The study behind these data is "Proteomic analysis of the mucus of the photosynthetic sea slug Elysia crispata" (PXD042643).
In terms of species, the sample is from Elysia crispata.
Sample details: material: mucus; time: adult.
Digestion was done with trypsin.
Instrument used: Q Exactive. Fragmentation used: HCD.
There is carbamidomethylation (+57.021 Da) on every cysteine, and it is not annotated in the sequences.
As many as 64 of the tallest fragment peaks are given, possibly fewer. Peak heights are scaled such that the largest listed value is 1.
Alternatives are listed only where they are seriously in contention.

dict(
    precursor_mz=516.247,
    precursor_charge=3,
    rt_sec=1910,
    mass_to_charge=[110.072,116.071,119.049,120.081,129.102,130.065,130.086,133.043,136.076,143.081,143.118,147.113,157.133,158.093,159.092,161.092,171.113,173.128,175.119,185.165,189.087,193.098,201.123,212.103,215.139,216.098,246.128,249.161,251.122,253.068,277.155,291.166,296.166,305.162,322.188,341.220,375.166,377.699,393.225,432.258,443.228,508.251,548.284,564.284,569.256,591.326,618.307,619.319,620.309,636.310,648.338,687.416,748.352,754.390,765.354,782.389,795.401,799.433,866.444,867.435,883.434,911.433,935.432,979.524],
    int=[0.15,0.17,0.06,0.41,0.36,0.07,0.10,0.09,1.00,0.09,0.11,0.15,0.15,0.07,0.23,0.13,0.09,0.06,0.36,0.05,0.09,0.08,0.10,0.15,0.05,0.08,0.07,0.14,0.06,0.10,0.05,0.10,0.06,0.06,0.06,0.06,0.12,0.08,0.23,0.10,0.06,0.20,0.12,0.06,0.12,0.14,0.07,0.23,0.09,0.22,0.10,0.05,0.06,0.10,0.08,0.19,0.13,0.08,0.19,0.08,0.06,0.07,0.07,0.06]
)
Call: YLRDAYEQDAFR
Confidence: 99%
Matched intensity: 46% | Backbone bonds with an ion: 9 of 11 | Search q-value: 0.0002 | Protein match: CLIC N-terminal domain-containing protein (RRG08_021167, A0AAE0Z783) | Observed mass: 1545.719 Da | Order taken from the database: Y1-L2, R3-D4
Labelled peaks:
- immonium F, 120.081
- immonium Y, 136.076
- y1-NH3, 158.093
- y1, 175.119
- a2, 249.161
- b2, 277.155
- y2-NH3, 305.162
- y2, 322.188
- y3, 393.225
- y4, 508.251
- b4, 548.284
- a5, 591.326
- y5-H2O, 618.307
- b5, 619.319
- y5, 636.310
- a6, 754.390
- y6, 765.354
- b6, 782.389
- a7, 883.434
- b7, 911.433